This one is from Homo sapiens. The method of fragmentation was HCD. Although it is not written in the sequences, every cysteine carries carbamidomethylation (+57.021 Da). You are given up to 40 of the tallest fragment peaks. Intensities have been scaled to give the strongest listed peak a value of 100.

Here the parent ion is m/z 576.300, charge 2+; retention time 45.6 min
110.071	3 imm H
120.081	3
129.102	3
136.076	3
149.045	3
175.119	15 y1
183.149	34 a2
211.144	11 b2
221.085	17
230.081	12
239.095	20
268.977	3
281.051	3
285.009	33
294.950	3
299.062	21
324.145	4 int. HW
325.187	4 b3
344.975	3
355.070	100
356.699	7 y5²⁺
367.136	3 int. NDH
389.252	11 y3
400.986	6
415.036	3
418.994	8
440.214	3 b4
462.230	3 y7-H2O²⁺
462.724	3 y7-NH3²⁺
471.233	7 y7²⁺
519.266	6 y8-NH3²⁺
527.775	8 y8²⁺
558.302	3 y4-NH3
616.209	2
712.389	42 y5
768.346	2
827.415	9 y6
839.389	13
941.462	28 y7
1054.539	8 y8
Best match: PLNDHWTLR
Confidence in the match: 99%
Runners-up: none
PTMs: none | Chemical formula: C52H78N16O14 | Monoisotopic mass: 1150.5883 Da | Protein: TAF6-like RNA polymerase II p300/CBP-associated factor-associated factor 65 kDa subunit 6L (TAF6L, Q9Y6J9) | Stretches of unproven order: H5-W6, T7-L8